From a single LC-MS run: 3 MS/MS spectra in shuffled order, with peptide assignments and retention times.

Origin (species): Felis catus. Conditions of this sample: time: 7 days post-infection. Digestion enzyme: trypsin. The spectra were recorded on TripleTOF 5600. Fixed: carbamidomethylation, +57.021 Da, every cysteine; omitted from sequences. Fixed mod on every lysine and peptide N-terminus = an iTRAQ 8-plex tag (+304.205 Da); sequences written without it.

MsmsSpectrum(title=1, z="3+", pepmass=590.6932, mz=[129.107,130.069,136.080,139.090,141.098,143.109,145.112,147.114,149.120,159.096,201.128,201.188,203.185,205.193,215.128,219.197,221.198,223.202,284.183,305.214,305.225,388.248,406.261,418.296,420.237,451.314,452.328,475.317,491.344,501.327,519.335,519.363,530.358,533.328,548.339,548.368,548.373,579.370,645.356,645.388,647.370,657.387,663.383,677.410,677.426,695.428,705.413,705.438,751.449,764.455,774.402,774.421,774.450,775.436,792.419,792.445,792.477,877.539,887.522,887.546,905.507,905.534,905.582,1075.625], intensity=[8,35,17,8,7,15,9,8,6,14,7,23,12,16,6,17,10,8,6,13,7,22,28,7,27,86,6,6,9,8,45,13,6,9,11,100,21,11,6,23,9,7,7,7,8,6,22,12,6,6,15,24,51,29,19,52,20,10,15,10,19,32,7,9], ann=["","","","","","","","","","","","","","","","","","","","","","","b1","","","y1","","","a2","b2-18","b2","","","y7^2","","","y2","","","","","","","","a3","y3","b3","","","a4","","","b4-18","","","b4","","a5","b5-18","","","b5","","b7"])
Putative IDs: {"TLWSLVAFPK": "99%"}
Eluted at 50.0 min

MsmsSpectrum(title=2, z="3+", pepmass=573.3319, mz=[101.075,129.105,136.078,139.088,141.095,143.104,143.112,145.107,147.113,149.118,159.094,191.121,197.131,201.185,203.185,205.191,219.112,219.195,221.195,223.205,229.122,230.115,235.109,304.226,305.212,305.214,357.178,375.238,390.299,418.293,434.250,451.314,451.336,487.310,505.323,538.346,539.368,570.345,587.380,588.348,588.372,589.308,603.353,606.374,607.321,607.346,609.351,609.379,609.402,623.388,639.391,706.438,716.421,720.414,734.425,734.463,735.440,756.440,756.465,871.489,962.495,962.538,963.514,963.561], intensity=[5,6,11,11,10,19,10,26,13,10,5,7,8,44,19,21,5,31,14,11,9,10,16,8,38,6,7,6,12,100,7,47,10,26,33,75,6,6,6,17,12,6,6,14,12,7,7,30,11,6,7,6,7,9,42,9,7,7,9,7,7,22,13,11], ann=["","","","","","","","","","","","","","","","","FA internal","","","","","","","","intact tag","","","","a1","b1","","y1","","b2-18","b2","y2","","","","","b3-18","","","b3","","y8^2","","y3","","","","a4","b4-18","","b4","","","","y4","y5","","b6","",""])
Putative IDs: {"ISTQLDFASK": "99%"}
Eluted at 31.8 min

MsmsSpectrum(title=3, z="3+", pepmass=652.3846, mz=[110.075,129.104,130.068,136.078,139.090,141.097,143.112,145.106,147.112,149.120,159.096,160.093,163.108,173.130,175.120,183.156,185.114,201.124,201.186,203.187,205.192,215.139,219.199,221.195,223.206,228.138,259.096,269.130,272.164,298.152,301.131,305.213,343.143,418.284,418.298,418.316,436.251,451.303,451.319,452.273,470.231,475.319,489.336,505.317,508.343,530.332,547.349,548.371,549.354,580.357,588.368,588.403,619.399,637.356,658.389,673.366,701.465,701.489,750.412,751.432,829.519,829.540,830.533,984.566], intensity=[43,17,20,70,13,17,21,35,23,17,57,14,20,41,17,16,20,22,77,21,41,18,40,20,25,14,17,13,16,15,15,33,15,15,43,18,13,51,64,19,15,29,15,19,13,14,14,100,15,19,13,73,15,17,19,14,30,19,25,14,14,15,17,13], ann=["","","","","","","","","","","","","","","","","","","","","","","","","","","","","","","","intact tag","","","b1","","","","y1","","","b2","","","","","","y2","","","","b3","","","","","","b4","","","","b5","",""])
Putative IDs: {"IGLIQFCLSAPK": "99%"}
Eluted at 48.1 min